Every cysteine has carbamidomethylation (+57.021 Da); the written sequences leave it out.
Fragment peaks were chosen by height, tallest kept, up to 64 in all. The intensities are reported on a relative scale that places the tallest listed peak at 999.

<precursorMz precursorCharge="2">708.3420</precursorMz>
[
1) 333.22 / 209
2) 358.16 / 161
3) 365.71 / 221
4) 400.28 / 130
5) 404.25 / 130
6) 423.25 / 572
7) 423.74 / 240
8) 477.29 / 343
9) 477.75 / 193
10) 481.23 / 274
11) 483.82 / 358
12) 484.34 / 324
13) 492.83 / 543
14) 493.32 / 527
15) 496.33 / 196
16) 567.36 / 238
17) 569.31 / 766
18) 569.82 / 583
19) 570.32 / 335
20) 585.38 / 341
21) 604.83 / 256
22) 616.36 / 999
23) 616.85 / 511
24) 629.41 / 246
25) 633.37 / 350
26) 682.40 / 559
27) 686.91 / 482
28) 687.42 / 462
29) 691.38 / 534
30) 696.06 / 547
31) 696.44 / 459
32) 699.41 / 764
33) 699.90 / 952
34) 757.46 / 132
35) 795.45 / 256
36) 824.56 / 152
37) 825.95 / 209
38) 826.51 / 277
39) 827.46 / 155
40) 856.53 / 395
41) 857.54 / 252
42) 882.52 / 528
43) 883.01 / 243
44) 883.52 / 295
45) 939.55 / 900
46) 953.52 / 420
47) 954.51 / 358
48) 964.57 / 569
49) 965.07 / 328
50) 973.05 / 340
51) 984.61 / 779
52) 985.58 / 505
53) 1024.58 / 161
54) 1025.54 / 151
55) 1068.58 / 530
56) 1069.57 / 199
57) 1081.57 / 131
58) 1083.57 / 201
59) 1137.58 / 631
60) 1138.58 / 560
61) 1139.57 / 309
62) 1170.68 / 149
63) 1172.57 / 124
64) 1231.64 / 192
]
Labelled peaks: 616.36 (y11^2+), 939.55 (y9), 699.41 (prec-H2O^2+), 682.40 (y6), 1068.58 (y10), 882.52 (y8), 477.29 (b4), 795.45 (y7), 567.36 (y5), 333.22 (y3), 1083.57 (b10), 1069.57 (y10 isotope), 1231.64 (y11), 1170.68 (b11), 404.25 (y4)
Ranked matches:
1. AIYEGSLDYASAR (high, 99%)
Elemental formula: C62H94N16O22
Theoretical neutral mass: 1414.6729 Da
Intensity explained: 26%
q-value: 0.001
From protein: 1-(5-phosphoribosyl)-5-[(5-phosphoribosylamino)methylideneamino] imidazole-4-carboxamide isomerase (hisA, A0A1E7YMI9)
Protein positions: 225-237
Taxon: Acidithiobacillus caldus
Observed mass: 1414.669 Da
Residues whose order the peaks leave open: A1-I2, A12-R13

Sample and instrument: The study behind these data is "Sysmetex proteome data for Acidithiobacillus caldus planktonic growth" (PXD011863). Sample species: Acidithiobacillus caldus. Recorded for this sample: material: planktonic cells. Peptides were generated by digestion with trypsin. Measurements were performed with LTQ Orbitrap Elite as the instrument. MS2 resolution: low (0.5 m/z tolerance).